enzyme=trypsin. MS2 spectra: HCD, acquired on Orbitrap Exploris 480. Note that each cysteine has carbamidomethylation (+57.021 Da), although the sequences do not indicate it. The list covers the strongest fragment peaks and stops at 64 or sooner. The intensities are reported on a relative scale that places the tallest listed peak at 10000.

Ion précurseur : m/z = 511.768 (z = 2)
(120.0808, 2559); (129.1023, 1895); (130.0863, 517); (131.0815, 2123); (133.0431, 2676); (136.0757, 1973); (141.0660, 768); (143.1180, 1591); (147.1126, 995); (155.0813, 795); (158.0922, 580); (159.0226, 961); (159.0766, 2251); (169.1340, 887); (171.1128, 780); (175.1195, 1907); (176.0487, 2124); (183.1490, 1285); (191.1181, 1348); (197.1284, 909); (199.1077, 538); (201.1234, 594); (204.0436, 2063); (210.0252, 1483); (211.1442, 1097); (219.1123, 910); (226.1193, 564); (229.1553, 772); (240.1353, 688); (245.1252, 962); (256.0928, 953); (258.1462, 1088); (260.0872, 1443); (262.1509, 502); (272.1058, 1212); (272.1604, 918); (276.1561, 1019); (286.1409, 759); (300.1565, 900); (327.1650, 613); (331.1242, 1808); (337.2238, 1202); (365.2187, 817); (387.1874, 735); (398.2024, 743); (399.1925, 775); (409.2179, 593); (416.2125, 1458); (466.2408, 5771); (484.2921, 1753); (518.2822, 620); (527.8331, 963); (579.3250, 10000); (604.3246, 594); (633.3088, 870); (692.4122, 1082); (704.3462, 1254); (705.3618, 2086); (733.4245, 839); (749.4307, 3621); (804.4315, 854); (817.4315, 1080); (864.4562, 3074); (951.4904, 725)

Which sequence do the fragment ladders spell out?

The uncharged mass of the precursor at m/z 511.768 (2+) is 1021.521 Da.

We read the y series from the C-terminus, starting from water plus a proton (19.018):
y1 175.1195: +156.1017 = R
y2 262.1509: +87.0314 = S
y3 409.2179: +147.0670 = F
y4 466.2408: +57.0229 = G
y5 579.3250: +113.0842 = L/I
y6 692.4122: +113.0872 = L/I
y7 749.4307: +57.0185 = G
y8 864.4562: +115.0255 = D
y9 951.4904: +87.0342 = S
Step from the final y ion to the whole peptide (MH+): 71.04 = A

b series, reading in from the N-terminus, initial value a proton (1.007):
b2 159.0766: +158.0693 = maybe A + S, or G + T; order not shown
b4 331.1242: +172.0476 = maybe D + G; order not shown

Assigned peptide ASDGILGFSR, theoretical mass 1021.519 Da. These steps cannot tell L from I.

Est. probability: 0.99
Fragment ions:
- immonium F, 120.0808
- a2, 131.0815
- b2-18, 141.0660
- int. GI-28, 143.1180
- y1-17, 158.0922
- b2, 159.0766
- int. GI, 171.1128
- y1, 175.1195
- y2-17, 245.1252
- b3-18, 256.0928
- int. SDG, 260.0872
- y2, 262.1509
- int. DGI, 286.1409
- b4, 331.1242
- y3, 409.2179
- y4, 466.2408
- y5, 579.3250
- y6, 692.4122
- y7, 749.4307
- y8, 864.4562
- y9, 951.4904